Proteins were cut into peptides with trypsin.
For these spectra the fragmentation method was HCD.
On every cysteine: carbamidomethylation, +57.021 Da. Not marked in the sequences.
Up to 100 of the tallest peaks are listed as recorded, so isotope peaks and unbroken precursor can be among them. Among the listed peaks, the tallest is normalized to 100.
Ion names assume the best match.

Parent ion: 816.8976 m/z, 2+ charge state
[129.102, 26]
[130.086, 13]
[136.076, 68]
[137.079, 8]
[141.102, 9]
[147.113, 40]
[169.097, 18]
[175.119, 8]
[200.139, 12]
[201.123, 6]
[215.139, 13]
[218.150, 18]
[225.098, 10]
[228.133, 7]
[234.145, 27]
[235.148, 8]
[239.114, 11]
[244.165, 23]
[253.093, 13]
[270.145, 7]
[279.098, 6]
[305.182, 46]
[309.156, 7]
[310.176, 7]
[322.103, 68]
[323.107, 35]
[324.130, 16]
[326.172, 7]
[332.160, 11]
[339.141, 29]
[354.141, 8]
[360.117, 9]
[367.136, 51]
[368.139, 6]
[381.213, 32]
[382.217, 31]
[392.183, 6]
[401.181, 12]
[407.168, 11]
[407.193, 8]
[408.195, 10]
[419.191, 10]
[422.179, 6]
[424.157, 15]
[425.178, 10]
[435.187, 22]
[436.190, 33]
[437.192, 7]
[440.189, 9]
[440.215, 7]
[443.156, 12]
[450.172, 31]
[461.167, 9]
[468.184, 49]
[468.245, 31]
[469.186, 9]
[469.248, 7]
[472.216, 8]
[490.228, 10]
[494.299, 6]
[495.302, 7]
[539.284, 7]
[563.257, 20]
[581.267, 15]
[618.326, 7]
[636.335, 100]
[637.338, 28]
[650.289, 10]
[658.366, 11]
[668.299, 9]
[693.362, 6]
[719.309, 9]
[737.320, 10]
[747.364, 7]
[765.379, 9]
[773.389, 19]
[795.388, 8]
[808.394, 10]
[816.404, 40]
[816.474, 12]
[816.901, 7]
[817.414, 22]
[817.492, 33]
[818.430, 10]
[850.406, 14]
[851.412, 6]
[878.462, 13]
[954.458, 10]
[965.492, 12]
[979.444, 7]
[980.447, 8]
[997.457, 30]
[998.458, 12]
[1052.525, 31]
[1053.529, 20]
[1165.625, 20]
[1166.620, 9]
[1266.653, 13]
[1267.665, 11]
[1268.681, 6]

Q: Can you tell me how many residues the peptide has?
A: 15 amino acid residues.

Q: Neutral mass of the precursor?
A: The value is 1631.781 Da, the product of (m/z − 1.00728) and 2.

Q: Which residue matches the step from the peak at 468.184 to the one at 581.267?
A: The peaks are 113.083 apart, matching leucine or isoleucine (L/I) with residue mass 113.084.

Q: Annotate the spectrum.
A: 129.102: y1-H2O | 130.086: y1-NH3 | 136.076: Y immonium | 137.079: Y immonium iso1 | 141.102: int. PA-CO | 147.113: y1 | 169.097: int. PA | 200.139: y2-H2O | 201.123: y2-NH3 | 215.139: int. TL | 218.150: y2 | 225.098: int. DH-CO | 239.114: int. HT | 253.093: int. DH | 305.182: y3 | 332.160: int. PAY | 339.141: a3 | 354.141: int. DHT | 367.136: b3 | 368.139: b3 iso1 | 419.191: int. PAYS | 440.189: a4 | 450.172: b4-H2O | 468.184: b4 | 468.245: y4 | 469.186: b4 iso1 | 469.248: y4 iso1 | 490.228: b9-H2O 2+ | 539.284: y5 | 563.257: b5-H2O | 581.267: b5 | 618.326: y6-H2O | 636.335: y6 | 637.338: y6 iso1 | 650.289: b6-H2O | 668.299: b6 | 693.362: y13-H2O 2+ | 737.320: b7-H2O | 747.364: y7-H2O | 765.379: y7 | 816.901: precursor 2+ | 850.406: b8-H2O | 851.412: b8-H2O iso1 | 878.462: y8 | 965.492: y9 | 979.444: b9-H2O | 980.447: b9-H2O iso1 | 997.457: b9 | 998.458: b9 iso1 | 1052.525: y10 | 1053.529: y10 iso1 | 1266.653: y12 | 1267.665: y12 iso1

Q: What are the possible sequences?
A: [Carbamyl]-ADHTLSSLEPAYSAK [almost certain, 99%]

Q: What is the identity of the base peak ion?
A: The peak at m/z 636.335 is the ion y6, which here means the last 6 residues (PAYSAK), charge 1+.

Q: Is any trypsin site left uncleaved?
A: Count: 0.